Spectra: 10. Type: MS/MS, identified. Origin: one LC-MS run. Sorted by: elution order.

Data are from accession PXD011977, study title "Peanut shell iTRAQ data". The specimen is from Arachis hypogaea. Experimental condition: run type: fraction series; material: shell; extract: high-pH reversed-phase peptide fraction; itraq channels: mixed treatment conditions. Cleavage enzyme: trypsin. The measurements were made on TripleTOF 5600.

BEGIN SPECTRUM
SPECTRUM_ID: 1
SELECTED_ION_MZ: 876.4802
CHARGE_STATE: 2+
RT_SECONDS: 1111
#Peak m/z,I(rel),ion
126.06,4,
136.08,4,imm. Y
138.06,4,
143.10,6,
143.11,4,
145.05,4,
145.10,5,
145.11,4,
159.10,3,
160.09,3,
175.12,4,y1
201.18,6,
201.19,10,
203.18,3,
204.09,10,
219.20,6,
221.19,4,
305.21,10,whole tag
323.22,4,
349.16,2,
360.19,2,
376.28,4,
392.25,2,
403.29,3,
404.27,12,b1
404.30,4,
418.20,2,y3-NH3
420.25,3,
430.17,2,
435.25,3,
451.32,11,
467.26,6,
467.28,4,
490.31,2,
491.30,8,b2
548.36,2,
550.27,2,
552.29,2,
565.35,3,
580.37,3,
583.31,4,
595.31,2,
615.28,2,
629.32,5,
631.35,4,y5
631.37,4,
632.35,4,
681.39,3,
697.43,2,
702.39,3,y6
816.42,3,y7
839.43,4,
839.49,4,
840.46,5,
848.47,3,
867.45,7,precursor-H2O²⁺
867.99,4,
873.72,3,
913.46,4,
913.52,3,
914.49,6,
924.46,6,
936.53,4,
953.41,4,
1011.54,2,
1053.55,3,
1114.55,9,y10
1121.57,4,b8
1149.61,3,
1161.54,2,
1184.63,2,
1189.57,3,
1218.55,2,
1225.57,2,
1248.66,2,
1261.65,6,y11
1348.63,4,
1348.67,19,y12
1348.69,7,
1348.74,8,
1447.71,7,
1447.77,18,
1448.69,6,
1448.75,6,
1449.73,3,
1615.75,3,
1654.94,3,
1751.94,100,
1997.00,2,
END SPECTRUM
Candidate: [iTRAQ8plex]-VSFSNPNAPVYPR
Match probability: 0.90
Modified residues: an iTRAQ 8-plex tag on the N-terminus
Mass error: +8.5 ppm
Explained intensity: 19%

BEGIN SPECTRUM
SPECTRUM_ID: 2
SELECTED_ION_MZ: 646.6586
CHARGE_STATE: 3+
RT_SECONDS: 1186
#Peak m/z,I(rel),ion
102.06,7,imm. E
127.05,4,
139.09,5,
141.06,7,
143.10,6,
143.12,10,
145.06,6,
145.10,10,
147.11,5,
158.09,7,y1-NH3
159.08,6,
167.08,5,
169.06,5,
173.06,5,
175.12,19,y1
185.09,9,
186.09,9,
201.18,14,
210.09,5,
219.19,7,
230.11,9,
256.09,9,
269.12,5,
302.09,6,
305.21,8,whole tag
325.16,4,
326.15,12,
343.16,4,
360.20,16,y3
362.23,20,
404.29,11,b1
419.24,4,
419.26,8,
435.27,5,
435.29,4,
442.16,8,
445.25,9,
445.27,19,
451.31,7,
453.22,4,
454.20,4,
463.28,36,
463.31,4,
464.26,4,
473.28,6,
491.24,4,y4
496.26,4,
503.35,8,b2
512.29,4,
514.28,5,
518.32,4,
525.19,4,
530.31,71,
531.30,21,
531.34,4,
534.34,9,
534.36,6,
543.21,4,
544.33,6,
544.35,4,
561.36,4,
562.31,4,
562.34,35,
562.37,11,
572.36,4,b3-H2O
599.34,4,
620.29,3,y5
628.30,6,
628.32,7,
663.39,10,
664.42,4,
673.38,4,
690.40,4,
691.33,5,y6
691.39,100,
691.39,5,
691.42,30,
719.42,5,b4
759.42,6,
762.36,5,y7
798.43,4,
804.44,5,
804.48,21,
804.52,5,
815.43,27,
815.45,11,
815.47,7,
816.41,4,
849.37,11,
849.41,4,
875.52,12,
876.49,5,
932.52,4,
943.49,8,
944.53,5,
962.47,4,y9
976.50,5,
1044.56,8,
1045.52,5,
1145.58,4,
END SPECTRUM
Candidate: [iTRAQ8plex]-VVSEEQLSAAEMGQR
Match probability: 0.90
Modified residues: an iTRAQ 8-plex tag on the N-terminus
Mass error: -15.0 ppm
Explained intensity: 11%

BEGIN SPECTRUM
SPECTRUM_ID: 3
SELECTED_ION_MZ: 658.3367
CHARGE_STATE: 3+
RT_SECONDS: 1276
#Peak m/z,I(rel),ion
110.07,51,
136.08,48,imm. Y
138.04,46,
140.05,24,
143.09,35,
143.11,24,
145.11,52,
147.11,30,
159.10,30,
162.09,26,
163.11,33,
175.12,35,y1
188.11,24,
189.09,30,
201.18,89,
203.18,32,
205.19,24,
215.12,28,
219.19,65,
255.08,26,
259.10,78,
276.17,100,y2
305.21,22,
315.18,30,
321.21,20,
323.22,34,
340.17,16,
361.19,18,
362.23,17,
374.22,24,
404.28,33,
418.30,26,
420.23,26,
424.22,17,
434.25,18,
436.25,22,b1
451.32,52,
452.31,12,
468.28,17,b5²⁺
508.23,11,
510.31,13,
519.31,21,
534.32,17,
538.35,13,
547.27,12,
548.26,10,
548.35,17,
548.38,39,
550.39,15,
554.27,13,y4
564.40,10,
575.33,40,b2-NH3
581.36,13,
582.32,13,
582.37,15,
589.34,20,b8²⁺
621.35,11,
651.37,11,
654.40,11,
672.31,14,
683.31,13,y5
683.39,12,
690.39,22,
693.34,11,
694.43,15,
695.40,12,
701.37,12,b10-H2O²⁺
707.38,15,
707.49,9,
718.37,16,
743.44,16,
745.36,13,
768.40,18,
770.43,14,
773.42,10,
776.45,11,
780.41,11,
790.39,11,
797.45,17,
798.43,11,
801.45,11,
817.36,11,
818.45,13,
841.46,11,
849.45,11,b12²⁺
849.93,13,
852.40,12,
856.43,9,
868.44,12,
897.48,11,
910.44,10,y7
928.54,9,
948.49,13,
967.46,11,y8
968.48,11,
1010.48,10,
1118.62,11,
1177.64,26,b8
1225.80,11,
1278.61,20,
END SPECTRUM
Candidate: [iTRAQ8plex]-MRPVFAGNLEYDTR
Match probability: 0.99
Modified residues: an iTRAQ 8-plex tag on the N-terminus
Mass error: -13.2 ppm
Explained intensity: 17%

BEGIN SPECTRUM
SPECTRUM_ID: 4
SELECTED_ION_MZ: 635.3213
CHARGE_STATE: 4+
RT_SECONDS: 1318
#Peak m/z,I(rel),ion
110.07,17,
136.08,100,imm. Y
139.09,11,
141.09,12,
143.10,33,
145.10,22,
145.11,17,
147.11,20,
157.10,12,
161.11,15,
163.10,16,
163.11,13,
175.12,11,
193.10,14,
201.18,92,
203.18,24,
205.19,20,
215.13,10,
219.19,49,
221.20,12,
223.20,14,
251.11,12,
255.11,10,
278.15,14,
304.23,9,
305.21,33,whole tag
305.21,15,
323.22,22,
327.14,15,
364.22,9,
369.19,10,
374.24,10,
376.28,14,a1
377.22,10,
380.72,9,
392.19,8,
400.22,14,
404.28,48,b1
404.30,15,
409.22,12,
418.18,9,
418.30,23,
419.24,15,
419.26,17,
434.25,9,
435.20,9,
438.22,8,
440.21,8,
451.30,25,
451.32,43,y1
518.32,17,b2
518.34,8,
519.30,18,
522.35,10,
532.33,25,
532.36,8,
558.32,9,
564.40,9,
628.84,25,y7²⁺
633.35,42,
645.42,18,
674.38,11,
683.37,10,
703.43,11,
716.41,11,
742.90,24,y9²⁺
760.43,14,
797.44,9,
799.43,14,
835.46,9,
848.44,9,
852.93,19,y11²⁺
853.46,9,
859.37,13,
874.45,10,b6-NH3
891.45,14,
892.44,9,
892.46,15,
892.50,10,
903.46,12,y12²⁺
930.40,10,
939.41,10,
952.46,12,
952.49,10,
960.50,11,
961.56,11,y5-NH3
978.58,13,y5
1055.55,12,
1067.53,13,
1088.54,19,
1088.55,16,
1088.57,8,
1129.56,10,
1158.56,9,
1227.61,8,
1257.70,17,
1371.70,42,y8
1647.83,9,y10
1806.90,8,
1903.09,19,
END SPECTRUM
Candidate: [iTRAQ8plex]-VNNTTGYIDYDRLEEK[iTRAQ8plex]
Match probability: 0.99
Modified residues: an iTRAQ 8-plex tag on the N-terminus and an iTRAQ 8-plex tag on K16
Mass error: -26.1 ppm
Explained intensity: 25%

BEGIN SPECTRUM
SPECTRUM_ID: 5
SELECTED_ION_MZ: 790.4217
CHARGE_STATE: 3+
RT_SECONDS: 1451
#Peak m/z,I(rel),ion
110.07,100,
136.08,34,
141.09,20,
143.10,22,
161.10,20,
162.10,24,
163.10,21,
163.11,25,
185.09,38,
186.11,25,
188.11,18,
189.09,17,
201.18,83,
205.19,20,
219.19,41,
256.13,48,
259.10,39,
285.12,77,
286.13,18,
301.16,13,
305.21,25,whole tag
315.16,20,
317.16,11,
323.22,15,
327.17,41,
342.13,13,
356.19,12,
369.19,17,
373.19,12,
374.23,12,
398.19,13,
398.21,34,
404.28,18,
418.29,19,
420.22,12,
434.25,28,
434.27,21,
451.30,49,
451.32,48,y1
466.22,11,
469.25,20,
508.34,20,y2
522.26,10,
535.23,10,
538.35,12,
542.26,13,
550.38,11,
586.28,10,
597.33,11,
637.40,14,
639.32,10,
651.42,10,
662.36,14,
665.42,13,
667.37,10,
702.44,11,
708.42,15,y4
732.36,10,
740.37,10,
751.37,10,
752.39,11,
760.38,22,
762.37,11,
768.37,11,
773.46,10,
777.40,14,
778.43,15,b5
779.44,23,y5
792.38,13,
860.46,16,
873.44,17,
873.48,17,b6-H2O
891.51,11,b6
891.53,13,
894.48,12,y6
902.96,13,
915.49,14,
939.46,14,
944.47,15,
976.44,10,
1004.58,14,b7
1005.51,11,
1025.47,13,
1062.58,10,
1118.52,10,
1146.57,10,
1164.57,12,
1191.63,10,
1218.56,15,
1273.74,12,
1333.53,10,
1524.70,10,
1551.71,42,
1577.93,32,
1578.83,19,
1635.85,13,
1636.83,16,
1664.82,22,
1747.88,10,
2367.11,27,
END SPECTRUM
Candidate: [iTRAQ8plex]-SLEGSLLNGSAAADAAEGK[iTRAQ8plex]
Match probability: 0.90
Modified residues: an iTRAQ 8-plex tag on the N-terminus and an iTRAQ 8-plex tag on K19
Mass error: -11.1 ppm
Explained intensity: 10%
Species: Arachis hypogaea

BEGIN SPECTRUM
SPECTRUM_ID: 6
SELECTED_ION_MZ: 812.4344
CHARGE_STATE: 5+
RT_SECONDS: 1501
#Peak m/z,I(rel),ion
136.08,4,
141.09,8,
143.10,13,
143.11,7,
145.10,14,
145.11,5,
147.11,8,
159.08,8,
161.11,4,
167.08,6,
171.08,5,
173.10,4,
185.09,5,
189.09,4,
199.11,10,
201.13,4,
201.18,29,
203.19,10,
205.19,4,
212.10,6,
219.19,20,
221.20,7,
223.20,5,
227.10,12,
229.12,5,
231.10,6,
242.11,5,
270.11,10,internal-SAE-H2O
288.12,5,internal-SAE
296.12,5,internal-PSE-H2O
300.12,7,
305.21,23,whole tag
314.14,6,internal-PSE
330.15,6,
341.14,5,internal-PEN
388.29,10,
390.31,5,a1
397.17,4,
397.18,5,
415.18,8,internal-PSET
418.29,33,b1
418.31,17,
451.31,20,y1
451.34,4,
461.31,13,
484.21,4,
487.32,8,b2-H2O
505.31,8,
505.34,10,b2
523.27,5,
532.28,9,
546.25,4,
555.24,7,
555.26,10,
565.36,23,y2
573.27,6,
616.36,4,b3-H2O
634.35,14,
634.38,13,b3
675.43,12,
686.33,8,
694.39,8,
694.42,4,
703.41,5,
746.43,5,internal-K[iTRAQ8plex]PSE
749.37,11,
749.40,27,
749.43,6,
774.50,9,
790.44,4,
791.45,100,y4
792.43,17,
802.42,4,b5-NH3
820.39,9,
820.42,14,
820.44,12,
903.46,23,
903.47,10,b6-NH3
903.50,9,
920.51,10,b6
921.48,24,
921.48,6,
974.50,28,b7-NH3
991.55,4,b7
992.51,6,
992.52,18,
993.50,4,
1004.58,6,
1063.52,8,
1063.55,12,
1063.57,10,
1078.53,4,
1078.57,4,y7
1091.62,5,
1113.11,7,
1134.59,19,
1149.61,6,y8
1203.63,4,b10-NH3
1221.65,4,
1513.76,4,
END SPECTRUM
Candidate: [iTRAQ8plex]-LSENATAAASTEVEIK[iTRAQ8plex]PSETSAIASAEPENK[iTRAQ8plex]
Match probability: 0.90
Modified residues: an iTRAQ 8-plex tag on the N-terminus, an iTRAQ 8-plex tag on K16 and an iTRAQ 8-plex tag on K31
Mass error: -2.8 ppm
Explained intensity: 35%
Species: Arachis hypogaea

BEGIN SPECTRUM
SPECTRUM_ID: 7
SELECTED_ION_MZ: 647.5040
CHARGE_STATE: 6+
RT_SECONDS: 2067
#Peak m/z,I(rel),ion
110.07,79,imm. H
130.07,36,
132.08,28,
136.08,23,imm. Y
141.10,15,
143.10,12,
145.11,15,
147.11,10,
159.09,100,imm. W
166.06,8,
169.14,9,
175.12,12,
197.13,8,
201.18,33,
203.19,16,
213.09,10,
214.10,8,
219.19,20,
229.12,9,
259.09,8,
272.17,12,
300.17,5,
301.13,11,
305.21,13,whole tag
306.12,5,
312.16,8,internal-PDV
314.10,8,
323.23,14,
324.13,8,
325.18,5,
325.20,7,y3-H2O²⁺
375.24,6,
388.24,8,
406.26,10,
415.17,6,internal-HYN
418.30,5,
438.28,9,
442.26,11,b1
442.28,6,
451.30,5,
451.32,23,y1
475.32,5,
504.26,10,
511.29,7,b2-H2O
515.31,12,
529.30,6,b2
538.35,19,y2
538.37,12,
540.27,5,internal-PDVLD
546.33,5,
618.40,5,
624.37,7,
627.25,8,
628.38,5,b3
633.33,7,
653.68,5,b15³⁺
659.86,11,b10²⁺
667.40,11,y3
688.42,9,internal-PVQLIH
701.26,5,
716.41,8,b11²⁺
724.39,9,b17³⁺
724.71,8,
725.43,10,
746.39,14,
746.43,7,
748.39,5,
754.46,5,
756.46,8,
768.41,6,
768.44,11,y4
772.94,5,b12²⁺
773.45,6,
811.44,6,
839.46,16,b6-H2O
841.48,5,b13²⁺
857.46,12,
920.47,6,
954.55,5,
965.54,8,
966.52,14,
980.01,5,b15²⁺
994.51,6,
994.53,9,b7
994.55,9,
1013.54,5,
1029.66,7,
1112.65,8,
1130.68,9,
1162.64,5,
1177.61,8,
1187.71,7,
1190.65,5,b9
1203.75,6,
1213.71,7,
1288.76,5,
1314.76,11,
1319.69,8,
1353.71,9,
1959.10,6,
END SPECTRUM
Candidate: [iTRAQ8plex]-HSVGATHPVQLIHYNPDVLDESVLWTESK[iTRAQ8plex]
Match probability: 0.99
Modified residues: an iTRAQ 8-plex tag on the N-terminus and an iTRAQ 8-plex tag on K29
Mass error: -15.8 ppm
Explained intensity: 38%

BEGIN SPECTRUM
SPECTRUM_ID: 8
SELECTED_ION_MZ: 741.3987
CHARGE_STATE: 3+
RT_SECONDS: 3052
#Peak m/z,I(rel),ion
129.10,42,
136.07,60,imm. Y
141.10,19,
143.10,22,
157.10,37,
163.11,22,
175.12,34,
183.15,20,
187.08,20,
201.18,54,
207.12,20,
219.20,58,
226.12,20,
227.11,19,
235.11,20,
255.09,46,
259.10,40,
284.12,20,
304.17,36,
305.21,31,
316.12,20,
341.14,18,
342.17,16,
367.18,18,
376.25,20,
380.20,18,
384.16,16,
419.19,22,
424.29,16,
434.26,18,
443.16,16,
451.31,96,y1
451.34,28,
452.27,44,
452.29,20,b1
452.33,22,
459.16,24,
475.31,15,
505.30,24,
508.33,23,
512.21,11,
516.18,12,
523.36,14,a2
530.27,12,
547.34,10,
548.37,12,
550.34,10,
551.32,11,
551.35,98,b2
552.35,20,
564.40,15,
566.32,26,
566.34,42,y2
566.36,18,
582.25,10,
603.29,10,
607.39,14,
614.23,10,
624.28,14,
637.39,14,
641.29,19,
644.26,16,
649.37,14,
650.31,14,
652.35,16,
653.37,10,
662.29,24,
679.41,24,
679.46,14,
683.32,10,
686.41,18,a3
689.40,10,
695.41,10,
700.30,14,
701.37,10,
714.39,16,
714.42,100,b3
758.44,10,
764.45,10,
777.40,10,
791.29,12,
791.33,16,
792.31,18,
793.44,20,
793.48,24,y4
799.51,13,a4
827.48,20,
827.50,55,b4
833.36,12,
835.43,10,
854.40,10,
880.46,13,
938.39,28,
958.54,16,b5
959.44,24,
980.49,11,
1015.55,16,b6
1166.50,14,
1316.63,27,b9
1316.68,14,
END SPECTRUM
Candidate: [iTRAQ8plex]-FVYLMGADDINLDK[iTRAQ8plex]
Match probability: 0.99
Modified residues: an iTRAQ 8-plex tag on the N-terminus and an iTRAQ 8-plex tag on K14
Mass error: -7.7 ppm
Explained intensity: 26%

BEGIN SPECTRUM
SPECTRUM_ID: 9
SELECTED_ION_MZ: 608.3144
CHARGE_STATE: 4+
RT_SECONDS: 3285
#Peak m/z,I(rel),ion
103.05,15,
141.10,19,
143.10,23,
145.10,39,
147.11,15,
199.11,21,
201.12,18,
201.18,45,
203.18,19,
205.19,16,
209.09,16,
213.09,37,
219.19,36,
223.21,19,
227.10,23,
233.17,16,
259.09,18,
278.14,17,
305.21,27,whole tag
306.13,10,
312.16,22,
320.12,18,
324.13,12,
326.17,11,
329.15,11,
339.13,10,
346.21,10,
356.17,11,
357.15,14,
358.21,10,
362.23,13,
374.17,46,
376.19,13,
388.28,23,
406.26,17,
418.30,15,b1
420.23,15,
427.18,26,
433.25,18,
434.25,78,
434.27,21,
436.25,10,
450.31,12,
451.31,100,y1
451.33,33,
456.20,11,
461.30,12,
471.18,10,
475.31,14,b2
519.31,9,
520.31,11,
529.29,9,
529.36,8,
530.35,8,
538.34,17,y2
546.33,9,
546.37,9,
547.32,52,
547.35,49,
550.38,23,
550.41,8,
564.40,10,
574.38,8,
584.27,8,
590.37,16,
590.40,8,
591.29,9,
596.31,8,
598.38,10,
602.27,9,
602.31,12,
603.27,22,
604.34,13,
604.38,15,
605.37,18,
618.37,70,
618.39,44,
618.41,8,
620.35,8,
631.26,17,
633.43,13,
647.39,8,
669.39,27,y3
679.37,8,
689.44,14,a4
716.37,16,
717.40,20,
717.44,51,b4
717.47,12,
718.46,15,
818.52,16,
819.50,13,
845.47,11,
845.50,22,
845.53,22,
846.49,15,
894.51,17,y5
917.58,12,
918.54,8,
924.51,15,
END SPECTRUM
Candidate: [iTRAQ8plex]-LGEIMSEFPLDPQMSK[iTRAQ8plex]
Match probability: 0.90
Modified residues: an iTRAQ 8-plex tag on the N-terminus and an iTRAQ 8-plex tag on K16
Mass error: -21.0 ppm
Explained intensity: 15%

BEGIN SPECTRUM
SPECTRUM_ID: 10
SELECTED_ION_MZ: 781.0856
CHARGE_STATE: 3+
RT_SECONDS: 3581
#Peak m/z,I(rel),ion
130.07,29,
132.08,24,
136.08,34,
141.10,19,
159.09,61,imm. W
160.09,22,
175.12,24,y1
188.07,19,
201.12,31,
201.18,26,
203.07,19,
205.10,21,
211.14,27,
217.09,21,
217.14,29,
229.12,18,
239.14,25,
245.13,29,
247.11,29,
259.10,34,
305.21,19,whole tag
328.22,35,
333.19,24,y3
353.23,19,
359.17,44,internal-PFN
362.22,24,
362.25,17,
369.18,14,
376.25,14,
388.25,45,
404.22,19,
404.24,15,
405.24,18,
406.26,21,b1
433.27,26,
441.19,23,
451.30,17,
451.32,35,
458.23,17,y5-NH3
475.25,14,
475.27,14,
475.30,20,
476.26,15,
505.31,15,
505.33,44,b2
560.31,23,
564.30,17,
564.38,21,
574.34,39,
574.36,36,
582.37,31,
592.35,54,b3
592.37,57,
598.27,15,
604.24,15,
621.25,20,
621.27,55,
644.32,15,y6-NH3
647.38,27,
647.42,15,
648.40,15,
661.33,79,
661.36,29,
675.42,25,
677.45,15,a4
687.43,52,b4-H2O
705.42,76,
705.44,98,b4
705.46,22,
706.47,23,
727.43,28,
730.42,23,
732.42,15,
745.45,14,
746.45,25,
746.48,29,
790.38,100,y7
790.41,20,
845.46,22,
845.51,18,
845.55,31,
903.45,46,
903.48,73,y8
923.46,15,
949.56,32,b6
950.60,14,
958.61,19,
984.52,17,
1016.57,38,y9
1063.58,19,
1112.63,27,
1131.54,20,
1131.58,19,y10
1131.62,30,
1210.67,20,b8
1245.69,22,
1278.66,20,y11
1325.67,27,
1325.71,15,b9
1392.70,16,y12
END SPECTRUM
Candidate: [iTRAQ8plex]-TVSLPFNFDILEWAAGTR
Match probability: 0.99
Modified residues: an iTRAQ 8-plex tag on the N-terminus
Mass error: -3.0 ppm
Explained intensity: 29%